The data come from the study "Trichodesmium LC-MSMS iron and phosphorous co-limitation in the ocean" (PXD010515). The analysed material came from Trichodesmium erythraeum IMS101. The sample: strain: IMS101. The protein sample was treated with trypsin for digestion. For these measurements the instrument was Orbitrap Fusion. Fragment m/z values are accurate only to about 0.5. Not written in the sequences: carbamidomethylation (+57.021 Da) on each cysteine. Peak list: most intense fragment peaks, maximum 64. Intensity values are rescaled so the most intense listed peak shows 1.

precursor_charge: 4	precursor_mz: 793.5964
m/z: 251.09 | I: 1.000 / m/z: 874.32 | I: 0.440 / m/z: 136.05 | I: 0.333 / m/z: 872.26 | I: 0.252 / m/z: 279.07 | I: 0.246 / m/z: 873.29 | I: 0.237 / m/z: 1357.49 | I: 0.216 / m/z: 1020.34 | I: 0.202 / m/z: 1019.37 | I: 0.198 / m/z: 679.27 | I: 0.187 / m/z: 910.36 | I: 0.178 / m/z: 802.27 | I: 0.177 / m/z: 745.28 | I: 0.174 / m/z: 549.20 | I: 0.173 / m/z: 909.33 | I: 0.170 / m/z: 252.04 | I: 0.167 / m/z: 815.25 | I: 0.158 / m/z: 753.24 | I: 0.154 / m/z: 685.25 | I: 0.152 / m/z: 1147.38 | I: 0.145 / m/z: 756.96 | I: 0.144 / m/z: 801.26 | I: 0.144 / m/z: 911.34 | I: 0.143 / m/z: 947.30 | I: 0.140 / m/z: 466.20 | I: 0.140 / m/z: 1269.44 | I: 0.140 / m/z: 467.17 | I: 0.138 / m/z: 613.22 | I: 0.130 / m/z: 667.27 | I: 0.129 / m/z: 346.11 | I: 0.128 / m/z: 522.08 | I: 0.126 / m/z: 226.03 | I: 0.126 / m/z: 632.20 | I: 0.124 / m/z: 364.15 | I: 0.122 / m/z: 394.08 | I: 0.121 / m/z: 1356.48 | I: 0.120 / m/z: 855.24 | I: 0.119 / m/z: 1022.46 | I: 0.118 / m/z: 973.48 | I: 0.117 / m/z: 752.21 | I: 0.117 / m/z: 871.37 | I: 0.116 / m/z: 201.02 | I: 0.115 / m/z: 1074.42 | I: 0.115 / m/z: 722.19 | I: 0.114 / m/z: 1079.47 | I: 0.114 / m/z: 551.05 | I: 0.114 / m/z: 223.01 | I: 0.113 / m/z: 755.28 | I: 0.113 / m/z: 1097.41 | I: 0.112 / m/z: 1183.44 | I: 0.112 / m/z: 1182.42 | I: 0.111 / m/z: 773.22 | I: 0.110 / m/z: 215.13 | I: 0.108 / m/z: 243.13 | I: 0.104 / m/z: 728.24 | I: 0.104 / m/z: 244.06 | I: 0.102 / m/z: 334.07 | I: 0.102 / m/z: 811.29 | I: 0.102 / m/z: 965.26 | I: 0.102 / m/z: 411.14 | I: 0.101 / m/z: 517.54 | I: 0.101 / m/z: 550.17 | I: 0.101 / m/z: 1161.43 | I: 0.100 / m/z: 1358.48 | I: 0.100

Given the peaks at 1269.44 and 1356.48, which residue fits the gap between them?
The separation is 87.04, consistent with serine (S) at residue mass 87.03.

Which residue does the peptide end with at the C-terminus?
K = lysine.

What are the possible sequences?
DYDQYSAERDPASGLFSSYFGHEWSEK [high, 99%]

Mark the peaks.
549.20 y4, 872.26 y7, 1019.37 y8, 1182.42 y9, 1269.44 y10, 1356.48 y11, 1022.46 y18²⁺, 279.07 b2, 394.08 b3, 522.08 b4, 685.25 b5, 346.11 y3-NH3, 251.09 a2, 815.25 y6 or a7, 965.26 y25³⁺ or y17²⁺, 136.05 imm Y

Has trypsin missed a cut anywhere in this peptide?
No cut occurred after R9, so the count is 1.

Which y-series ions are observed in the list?
y4, y7, y8, y9, y10, y11 and y18.